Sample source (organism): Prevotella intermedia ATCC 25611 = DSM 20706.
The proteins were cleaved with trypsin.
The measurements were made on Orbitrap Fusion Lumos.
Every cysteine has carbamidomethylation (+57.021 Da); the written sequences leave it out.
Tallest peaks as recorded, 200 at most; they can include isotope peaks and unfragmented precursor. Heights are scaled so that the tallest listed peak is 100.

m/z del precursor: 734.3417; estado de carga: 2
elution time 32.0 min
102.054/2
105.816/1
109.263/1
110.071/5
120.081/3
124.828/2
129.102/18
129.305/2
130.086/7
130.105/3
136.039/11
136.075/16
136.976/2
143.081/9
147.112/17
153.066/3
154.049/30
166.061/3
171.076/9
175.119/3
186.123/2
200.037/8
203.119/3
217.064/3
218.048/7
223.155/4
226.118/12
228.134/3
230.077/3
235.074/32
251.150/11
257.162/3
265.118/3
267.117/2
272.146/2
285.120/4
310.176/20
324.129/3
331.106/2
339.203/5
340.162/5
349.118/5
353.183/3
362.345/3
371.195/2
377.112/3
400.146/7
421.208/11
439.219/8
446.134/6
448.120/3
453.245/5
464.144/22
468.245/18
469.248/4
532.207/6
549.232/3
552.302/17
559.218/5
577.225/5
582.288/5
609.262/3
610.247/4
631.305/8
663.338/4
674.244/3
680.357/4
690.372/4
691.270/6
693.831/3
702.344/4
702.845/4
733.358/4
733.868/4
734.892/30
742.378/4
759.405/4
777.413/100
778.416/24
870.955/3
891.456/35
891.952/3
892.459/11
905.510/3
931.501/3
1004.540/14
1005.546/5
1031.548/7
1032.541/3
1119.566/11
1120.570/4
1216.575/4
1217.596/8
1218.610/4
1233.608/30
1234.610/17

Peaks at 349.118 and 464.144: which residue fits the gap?
A difference of 115.026 is observed; it matches aspartate (D), residue mass 115.027.

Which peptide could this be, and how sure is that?
SM(ox)NDLNPQLEYK, probability 0.99

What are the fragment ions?
777.413: y6, 891.456: y7, 235.074: b2, 1233.608: y10, 778.416: y6 isotope, 464.144: b4, 310.176: y2, 468.245: internal PQLE, 129.102: y1-H2O, 1234.610: y10 isotope, 552.302: y4, 147.112: y1, 136.075: Imm-Y, 1004.540: y8, 226.118: internal PQ, 892.459: y7 isotope, 421.208: y3-H2O, 1119.566: y9, 171.076: b2-CH4SO, 439.219: y3, 631.305: internal PQLEY, 130.086: y1-NH3, 400.146: b4-CH4SO, 446.134: b4-H2O, 691.270: b6, 339.203: internal PQL, 340.162: internal NPQ, 577.225: b5, 1005.546: y8 isotope, 349.118: b3, 453.245: internal LNPQ, 559.218: b5-H2O, 759.405: y6-H2O, 285.120: b3-CH4SO, 663.338: y5-NH3, 680.357: y5, 469.248: internal PQLE isotope, 1216.575: y10-NH3, 1120.570: y9 isotope, 702.845: p-CH4SO++ isotope, 702.344: p-CH4SO++, 674.244: b6-NH3, 230.077: internal ND, 377.112: internal M(ox)ND, 549.232: a5, 217.064: b2-H2O, 228.134: internal LN, 130.105: y1-H2O isotope, 331.106: b3-H2O, 102.054: Imm-E

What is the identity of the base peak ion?
You are looking at y6 at m/z 777.413, which corresponds to the last 6 residues (PQLEYK), charge 1+.

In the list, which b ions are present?
b2, b3, b4, b5 and b6.